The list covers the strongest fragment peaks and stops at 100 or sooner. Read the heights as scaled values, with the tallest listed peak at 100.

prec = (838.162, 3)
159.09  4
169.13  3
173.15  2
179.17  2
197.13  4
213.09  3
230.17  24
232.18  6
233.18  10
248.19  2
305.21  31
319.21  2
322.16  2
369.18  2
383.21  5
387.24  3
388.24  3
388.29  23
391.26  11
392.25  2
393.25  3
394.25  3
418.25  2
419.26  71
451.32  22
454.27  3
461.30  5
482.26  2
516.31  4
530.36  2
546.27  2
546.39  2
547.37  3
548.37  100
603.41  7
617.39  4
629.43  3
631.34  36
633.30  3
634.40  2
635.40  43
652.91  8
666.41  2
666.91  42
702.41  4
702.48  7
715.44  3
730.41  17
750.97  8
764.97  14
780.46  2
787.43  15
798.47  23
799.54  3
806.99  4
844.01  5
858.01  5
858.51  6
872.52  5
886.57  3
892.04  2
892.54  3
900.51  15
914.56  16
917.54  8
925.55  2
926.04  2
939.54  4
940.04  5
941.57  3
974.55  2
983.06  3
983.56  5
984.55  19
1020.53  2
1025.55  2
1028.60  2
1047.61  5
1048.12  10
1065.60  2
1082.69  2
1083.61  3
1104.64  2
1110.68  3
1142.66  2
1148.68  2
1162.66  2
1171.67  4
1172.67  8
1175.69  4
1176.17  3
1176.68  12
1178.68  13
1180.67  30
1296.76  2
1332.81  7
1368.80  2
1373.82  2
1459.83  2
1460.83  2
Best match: (+304.21)-NPDVGLK(+304.21)PVWYSPK(+304.21) - 0.99
Calculated monoisotopic mass: 2511.4671 Da
Backbone bonds with an ion: 13 of 13
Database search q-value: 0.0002
Organism: Mus musculus
Residues whose order the peaks leave open: none
Interpreted peaks:
ion	m/z
imm(W)	159.09
int(PV-CO)	169.13
int(PV)	197.13
int(PD)	213.09
intact tag	305.21
int(PDVG)	369.18
int(PVW)	383.21
a1	391.26
b1	419.26
y1	451.32
int(PDVGL)	482.26
b2	516.31
y2-H2O	530.36
int(PVWY)	546.27
int(LK(+304.21))	546.39
y2	548.37
int(GLK(+304.21))	603.41
y3-H2O	617.39
int(K(+304.21)PV)	629.43
b3	631.34
int(PVWYS)	633.30
y3	635.40
b7 2+	666.91
a4	702.41
int(VGLK(+304.21))	702.48
b8 2+	715.44
b4	730.41
b9 2+	764.97
y4-H2O	780.46
b5	787.43
y4	798.47
y8 2+	806.99
b10 2+	858.01
b10 2+ 13C	858.51
a6	872.52
y10 2+	892.04
y10 2+ 13C	892.54
b6	900.51
int(PDVGLK(+304.21))	914.56
b11 2+	939.54
b11 2+ 13C	940.04
y11 2+	941.57
b12-NH3 2+	974.55
b12 2+	983.06
b12 2+ 13C	983.56
y5	984.55
y13 2+	1047.61
y13 2+ 13C	1048.12
y6-H2O	1065.60
y6	1083.61
y7-H2O	1162.66
y7	1180.67
b7	1332.81

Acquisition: Organism of origin: Mus musculus. Sample conditions: material: cerebellum; tmt mix: wild type and Fmr1 knockout. Proteolysis: trypsin. Fragmentation by HCD; spectra measured on Orbitrap Eclipse.